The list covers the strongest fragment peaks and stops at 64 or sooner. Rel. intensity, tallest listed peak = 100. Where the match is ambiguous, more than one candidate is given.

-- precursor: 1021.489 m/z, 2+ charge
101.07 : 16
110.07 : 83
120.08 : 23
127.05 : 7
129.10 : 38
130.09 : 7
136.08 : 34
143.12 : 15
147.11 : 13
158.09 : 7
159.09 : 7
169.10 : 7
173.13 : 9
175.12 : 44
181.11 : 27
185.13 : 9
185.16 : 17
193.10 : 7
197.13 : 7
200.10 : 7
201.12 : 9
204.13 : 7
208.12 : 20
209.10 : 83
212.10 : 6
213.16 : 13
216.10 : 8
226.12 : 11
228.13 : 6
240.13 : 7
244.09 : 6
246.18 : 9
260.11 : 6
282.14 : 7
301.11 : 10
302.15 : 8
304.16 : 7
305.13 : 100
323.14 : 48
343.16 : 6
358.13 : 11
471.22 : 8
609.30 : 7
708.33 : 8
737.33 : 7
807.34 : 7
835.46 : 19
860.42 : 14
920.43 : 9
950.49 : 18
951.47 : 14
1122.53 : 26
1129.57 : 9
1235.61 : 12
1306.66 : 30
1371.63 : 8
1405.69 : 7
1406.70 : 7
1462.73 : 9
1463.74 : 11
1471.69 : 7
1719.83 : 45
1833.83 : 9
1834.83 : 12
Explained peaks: y1 +R 175.12, y2 +E 304.16, y5 +AAY 609.30, y7 +IL 835.46, y8 +D 950.49, y10 +GD 1122.53, y11 +I 1235.61, y12 +A 1306.66, y14 +GV 1462.73, y16 +PC[+57.0215] 1719.83, y16^2 860.42, y17 +N 1833.83, b2 +HA 209.10, b3 +N 323.14, b8 807.34, b9 +I 920.43, y1-NH3 158.09, b3-H2O 305.13, b14-H2O^2 708.33, a2 181.11, int. AI 185.13, int. NP 212.10, int. GVA 228.13, immonium H 110.07, immonium Y 136.08, y14 13C 1463.74, y17 13C 1834.83
Putative IDs: {"HANPC[+57.0215]GVAIGDDILAAYER": "very strong"}
Chemical formula: C87H136N26O29S
Monoisotopic mass: 2040.9687 Da
Bond coverage: 11 of 18
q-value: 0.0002
Precursor neutral mass: 2040.963 Da

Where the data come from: The proteins underwent trypsin digestion. Note that the data were acquired on Q Exactive HF with HCD fragmentation.